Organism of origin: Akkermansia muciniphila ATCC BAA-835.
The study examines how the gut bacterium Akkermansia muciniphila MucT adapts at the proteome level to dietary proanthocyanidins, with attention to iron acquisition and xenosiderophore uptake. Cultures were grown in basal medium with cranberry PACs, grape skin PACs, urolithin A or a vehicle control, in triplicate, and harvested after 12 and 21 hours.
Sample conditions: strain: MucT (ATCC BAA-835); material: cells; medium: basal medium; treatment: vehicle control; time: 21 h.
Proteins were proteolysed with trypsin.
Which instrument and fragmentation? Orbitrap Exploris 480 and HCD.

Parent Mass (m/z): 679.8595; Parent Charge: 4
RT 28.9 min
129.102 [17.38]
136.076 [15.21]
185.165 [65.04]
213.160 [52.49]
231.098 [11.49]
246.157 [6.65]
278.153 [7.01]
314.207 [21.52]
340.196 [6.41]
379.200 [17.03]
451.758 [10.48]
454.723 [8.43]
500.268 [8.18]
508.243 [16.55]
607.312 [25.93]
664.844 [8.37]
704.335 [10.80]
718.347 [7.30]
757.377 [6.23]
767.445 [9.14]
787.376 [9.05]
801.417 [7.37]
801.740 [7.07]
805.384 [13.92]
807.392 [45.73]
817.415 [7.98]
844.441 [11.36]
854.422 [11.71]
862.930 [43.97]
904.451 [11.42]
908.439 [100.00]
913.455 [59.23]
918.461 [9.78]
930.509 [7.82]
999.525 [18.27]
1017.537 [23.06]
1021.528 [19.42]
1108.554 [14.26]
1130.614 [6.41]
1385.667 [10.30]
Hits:
* GKEVLMRVDFNVPLKDGEITNDAR, probability 60%
* other, probability 40%
Observed mass: 2715.409 Da
Fragment annotation: 246.157 is y2 | 607.312 is y11-18^2 | 664.844 is y12^2 | 801.417 is y21^3 | 844.441 is y22^3 | 1021.528 is y18-17^2
Likely interfering peptide: LVTPNKNYSITEAVETMK [z=3] - 213.160 is b2 | 278.153 is y2 | 314.207 is b3 | 379.200 is y3 | 508.243 is y4 | 767.445 is b7 | 807.392 is y7 | 908.439 is y8 | 930.509 is b8 | 1017.537 is b9 | 1108.554 is y10 | 1130.614 is b10 | 1385.667 is y12